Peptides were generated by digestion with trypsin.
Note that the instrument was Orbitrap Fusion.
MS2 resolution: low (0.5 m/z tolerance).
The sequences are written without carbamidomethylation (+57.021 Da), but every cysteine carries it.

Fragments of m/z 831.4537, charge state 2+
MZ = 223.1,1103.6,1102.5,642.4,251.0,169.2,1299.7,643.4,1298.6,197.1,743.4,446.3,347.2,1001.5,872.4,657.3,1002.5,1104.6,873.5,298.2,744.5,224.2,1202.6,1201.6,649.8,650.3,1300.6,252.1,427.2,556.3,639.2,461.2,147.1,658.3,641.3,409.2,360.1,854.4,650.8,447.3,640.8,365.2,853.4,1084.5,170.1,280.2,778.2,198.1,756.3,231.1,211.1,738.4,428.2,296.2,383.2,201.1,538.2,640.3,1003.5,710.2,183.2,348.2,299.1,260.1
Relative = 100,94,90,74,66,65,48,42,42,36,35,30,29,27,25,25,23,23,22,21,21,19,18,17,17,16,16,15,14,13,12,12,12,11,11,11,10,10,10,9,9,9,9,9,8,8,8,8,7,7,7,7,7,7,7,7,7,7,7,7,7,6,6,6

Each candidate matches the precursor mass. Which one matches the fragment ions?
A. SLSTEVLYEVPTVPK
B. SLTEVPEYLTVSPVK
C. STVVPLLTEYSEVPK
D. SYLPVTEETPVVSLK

Option: D; peptide: SYLPVTEETPVVSLK.

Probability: 99%
Peak identities:
* 223.1 = a(2)
* 1102.5 = y(10)
* 642.4 = y(6)
* 251.0 = b(2)
* 1298.6 = y(12)
* 743.4 = y(7)
* 446.3 = y(4)
* 347.2 = y(3)
* 1001.5 = y(9)
* 872.4 = y(8)
* 744.5 = y(7) isotope
* 1201.6 = y(11)
* 649.8 = y(12)²⁺
* 461.2 = b(4)
* 147.1 = y(1)
* 854.4 = y(8)-H2O
* 447.3 = y(4) isotope
* 640.8 = y(12)-H2O²⁺
* 1084.5 = y(10)-H2O
* 260.1 = y(2)